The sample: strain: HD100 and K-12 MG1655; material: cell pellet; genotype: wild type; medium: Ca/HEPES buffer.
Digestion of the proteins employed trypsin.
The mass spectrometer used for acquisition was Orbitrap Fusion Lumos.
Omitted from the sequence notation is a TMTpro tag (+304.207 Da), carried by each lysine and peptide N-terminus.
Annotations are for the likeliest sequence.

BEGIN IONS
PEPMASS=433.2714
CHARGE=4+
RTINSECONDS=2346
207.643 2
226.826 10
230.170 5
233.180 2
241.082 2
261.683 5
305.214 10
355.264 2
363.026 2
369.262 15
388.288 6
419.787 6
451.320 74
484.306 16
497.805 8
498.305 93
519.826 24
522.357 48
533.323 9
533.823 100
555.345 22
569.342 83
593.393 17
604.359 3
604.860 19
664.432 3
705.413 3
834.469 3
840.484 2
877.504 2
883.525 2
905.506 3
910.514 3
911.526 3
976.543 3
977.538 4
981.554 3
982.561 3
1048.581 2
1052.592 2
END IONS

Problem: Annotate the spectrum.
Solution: 533.823 = b4(2+), 498.305 = b3(2+), 569.342 = b5(2+), 451.320 = y1, 522.357 = y2, 604.860 = b6(2+), 593.393 = y3, 369.262 = b1(2+), 305.214 = cleaved tag, 261.683 = y2(2+), 664.432 = y4

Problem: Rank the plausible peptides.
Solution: KEEAAAAK [near certain]

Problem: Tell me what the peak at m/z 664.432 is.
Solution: The annotation at m/z 664.432 is y4, which stands for the last 4 residues (AAAK), charge 1+.

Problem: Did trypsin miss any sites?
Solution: 1, on the C-terminal side of K1.

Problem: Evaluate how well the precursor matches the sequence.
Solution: By calculation the m/z is 433.2712, which means an error of +0.5 ppm.